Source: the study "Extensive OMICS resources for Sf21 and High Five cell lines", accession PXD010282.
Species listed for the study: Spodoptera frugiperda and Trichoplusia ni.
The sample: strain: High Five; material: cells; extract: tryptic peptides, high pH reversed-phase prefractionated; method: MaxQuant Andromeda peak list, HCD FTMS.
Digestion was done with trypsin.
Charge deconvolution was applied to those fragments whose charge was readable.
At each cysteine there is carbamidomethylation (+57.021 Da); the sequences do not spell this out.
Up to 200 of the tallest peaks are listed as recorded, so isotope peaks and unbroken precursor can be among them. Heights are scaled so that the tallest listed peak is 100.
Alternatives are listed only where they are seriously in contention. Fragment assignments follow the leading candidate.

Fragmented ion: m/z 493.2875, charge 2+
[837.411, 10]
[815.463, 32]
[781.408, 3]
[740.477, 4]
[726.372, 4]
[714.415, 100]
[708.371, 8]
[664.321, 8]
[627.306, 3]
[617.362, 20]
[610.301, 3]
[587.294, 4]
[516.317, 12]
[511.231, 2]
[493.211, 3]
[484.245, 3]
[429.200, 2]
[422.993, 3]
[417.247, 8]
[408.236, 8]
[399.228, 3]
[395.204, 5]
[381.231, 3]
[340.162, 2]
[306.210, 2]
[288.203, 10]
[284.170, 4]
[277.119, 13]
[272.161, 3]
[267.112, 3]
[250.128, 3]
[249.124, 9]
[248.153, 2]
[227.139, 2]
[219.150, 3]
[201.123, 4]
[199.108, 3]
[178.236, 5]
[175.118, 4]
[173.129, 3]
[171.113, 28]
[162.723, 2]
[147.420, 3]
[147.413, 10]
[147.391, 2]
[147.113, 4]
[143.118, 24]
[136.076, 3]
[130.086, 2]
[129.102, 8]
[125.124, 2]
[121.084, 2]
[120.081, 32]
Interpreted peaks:
y1+ 175.118
y2+ 288.203
y3+ 417.247
y4+ 516.317
y5+ 617.362
y6+ 714.415
y7+ 815.463
y7++ 408.236
b2+ 171.113
b3+ 272.161
a2+ 143.118
VT-CO internal 173.129
TP internal 199.108
VT internal 201.123
VTPT internal 399.228
Peptide: AVTPTVELR (prob. 99%)
Modifications: none; Bonds covered: 7 of 8; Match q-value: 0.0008; Precursor neutral mass: 984.560 Da